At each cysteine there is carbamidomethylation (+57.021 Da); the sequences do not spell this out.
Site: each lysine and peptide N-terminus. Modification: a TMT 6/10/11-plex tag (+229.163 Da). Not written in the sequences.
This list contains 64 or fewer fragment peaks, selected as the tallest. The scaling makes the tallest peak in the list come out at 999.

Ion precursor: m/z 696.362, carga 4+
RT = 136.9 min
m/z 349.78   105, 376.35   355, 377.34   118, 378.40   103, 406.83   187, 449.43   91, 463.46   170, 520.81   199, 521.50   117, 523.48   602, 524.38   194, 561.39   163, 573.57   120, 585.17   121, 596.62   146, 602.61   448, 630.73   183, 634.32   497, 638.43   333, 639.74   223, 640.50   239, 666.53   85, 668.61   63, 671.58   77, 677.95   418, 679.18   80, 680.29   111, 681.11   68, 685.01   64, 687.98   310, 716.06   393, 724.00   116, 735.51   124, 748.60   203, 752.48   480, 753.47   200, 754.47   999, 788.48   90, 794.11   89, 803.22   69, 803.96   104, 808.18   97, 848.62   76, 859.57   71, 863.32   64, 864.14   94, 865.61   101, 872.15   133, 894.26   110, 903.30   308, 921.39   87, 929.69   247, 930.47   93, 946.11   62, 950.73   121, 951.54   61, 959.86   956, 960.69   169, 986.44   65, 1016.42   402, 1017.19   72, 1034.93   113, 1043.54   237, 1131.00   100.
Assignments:
y1 +K: 376.35
y2 +F: 523.48
y3 +D: 638.43
y4 +N: 752.48
y5 +I: 865.61
y11^2+: 808.18
y12^2+ +Q: 872.15
y13^2+ +D: 929.69
y14^2+ +I: 986.44
b3 +MSL: 561.39
b4^2+ +H: 349.78
b6^2+ +GG: 406.83
b7^2+ +I: 463.46
b8^2+ +D: 520.81
b9^2+ +Q: 585.17
b10^2+ +Y: 666.53
b11^2+ +D: 724.00
b13^2+ +RD: 859.57
b13^3+: 573.57
b14^2+ +S: 903.30
b14^3+: 602.61
b15^2+ +I: 959.86
b16^2+ +I: 1016.42
b16^3+: 677.95
b17^3+ +N: 716.06
b18^2+ +D: 1131.00
b18^3+: 754.47
b19^3+ +F: 803.22
y5-17: 848.62
b15-18^2+: 950.73
y4-17 or y17-18^3+: 735.51
y1 13C: 377.34
y2 13C: 524.38
y4 13C: 753.47
Matches:
1. MSLHGGIDQYDRDSIINDFK (high)
Mods: only the fixed ones; Elemental formula: C116[13C]8H194N30[15N]2O38S; Calculated monoisotopic mass: 2781.4162 Da; Intensity explained: 68%; Cleavages seen: 15 of 19; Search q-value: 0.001; Source protein: Probable ATP-dependent RNA helicase DDX46 (DDX46, Q7L014); Termini: one end was not made by the enzyme; Stretches of unproven order: M1-L3, R12-D13

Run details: The sample material stems from Homo sapiens. Sample details: run type: fraction series; strain: Jurkat; material: cells; health: T-cell acute lymphoblastic leukemia cell line; time: 4 hours; tmt channels: vehicle (DMSO) x3, ALV1 1 µM, ALV2 1 µM; fraction: 12. Proteolytic enzyme: trypsin. Tandem mass spectra were obtained on Orbitrap Fusion Lumos by means of CID fragmentation. The fragment scans are low resolution (about ±0.5 m/z).